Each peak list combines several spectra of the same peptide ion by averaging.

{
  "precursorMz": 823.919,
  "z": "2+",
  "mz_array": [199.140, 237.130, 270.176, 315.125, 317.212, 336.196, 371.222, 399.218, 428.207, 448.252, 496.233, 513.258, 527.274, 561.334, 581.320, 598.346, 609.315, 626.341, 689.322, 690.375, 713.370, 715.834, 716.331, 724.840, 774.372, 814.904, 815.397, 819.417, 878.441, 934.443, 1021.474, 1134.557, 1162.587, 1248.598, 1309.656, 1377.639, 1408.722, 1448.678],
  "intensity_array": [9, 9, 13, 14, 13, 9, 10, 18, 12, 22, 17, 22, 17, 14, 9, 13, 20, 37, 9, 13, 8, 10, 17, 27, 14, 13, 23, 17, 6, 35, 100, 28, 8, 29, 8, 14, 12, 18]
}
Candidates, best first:
#1 VVAENLSDEEIMGLK (confidence 0.99)
Modified residues: none | Formula: C70H119N17O26S | Intensity explained: 89% | Backbone bonds with an ion: 12 of 14 | Stretches of unproven order: G13-K15
Annotated peaks: y3 317.212, y4 448.252, y5 561.334, y6 690.375, y7 819.417, y8 934.443, y9 1021.474, y10 1134.557, y11 1248.598, y12 1377.639, y12++ 689.322, y13 1448.678, y13++ 724.840, y14++ 774.372, b2 199.140, b3 270.176, b4 399.218, b5 513.258, b6 626.341, b7 713.370, y13-H2O++ 715.834, y13-NH3++ 716.331, b5-NH3 496.233, b6-NH3 609.315, a4 371.222, a6 598.346, precursor-H2O++ 814.904, precursor-NH3++ 815.397, internal AEN 315.125, internal AENL 428.207

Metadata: Species sampled: Zea mays. Fragmentation was carried out by CID.